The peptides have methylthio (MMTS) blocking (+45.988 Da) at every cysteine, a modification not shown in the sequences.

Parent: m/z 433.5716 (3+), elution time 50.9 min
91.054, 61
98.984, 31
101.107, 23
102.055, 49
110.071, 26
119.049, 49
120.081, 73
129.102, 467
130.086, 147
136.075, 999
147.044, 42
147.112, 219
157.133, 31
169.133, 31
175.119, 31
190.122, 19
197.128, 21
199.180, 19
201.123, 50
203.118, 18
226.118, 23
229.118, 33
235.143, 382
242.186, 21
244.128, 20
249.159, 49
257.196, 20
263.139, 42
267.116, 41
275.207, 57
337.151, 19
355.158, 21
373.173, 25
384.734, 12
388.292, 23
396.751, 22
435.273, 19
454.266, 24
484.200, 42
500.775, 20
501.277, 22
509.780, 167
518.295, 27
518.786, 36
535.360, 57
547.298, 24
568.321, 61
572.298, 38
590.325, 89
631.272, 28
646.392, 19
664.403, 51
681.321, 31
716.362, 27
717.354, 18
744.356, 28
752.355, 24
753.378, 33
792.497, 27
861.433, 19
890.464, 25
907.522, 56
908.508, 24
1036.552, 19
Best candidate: YVEDKEFLKK (0.99)
Calculated mass: 1297.6918 Da
Error: +0.9 ppm
Matched intensity: 75%
Bond coverage: 9 of 9
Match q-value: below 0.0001
Source protein: Glycogen phosphorylase (GPH1, P06738)
Protein positions: 580-589
Species: Saccharomyces cerevisiae
Order not shown by the fragments: none
Peak annotations:
101.107: immonium K
102.055: immonium E
120.081: immonium F
129.102: y1-H2O
130.086: y1-NH3
136.075: immonium Y
147.112: y1
201.123: internal VE-CO
229.118: internal VE
235.143: a2
242.186: internal LK
244.128: internal DK
257.196: y2-H2O
263.139: b2
275.207: y2
355.158: internal EDK-H2O
373.173: internal EDK
388.292: y3
396.751: y6²⁺
454.266: y7²⁺
509.780: y8-H2O²⁺
518.295: internal KEFL
518.786: y8²⁺
535.360: y4
568.321: y9²⁺
646.392: y5-H2O
664.403: y5
792.497: y6
907.522: y7

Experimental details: Derived from Saccharomyces cerevisiae. Sample conditions: material: whole cell lysate, affinity pulldown eluate; medium: YPD; time: mid-exponential phase. Proteins were cut into peptides with trypsin. Measurements were performed with Q Exactive as the instrument.